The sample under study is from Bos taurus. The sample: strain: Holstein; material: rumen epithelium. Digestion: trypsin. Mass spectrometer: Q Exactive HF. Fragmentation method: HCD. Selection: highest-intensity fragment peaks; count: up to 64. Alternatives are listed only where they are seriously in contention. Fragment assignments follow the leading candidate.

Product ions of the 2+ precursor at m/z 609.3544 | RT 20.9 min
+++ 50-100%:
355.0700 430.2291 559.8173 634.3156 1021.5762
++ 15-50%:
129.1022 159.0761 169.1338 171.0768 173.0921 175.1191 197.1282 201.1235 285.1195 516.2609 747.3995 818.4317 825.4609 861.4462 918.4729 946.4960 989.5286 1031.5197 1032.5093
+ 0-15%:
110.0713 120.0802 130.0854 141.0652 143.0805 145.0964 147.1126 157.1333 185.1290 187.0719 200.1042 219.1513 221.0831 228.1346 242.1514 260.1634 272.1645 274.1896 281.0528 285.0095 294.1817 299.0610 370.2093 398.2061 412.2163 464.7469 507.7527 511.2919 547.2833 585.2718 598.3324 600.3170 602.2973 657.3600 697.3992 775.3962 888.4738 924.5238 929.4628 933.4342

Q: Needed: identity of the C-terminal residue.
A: R = arginine.

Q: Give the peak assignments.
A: 175.1191 -> y1 +R | 598.3324 -> y6 | 697.3992 -> y7 +V | 825.4609 -> y8 +Q | 924.5238 -> y9 +V | 1021.5762 -> y10 +P | 511.2919 -> y10++ | 559.8173 -> y11++ +P | 197.1282 -> b2 +VP | 294.1817 -> b3 +P | 169.1338 -> a2

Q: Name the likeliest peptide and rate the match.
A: VPPVQVGTPAPR [0.99]

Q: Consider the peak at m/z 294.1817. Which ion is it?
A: The peak at m/z 294.1817 is b3: the first 3 residues (VPP), charge 1+.